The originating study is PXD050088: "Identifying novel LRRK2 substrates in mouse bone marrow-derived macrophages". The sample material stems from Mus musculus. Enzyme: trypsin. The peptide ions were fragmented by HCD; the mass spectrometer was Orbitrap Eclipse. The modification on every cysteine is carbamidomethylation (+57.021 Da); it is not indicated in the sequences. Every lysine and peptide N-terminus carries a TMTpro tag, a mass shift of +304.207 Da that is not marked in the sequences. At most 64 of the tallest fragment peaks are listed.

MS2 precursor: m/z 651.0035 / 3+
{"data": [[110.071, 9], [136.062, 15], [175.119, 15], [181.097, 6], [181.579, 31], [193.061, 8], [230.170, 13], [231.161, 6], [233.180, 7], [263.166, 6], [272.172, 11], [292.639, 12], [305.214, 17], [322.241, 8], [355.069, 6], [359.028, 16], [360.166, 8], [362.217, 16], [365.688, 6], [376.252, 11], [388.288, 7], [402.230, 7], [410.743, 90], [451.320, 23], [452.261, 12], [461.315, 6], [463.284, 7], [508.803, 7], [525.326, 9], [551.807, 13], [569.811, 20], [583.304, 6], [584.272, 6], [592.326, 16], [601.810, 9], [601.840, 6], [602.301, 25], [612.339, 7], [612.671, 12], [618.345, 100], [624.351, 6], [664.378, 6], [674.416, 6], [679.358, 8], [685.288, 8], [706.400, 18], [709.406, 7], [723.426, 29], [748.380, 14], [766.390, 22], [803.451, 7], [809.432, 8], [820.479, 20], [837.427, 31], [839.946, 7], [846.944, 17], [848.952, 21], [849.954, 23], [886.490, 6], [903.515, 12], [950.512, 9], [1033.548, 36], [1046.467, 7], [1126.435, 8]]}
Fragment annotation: 175.119 [y1], 263.166 [y4++], 272.172 [y2], 305.214 [tag ion], 362.217 [y6++], 376.252 [b1], 402.230 [y7-NH3++], 410.743 [y7++], 452.261 [y8-H3PO4++], 463.284 [b2], 508.803 [y9-H3PO4++], 525.326 [y4], 592.326 [b3], 618.345 [parent-H3PO4+++], 679.358 [b4], 706.400 [y6-NH3], 723.426 [y6], 748.380 [b5-H2O], 766.390 [b5], 803.451 [y7-NH3], 809.432 [a6], 820.479 [y7], 837.427 [b6], 903.515 [y8-H3PO4], 950.512 [b7], 1033.548 [b8-H3PO4]
Potential peptides:
#1 ASESSALT[+79.9663]PPTPRPR (prob. 0.99)
Chemical formula: C74[13C]7H137N22[15N]2O29P | Error: -0.5 ppm | Share of listed intensity explained: 56% | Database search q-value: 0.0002 | Protein: MICAL-like protein 1 (Micall1, Q8BGT6) | Protein's organism: Mus musculus | Neutral mass: 1949.989 Da | Order not fixed by the main ion series: P10-T11, P12-R13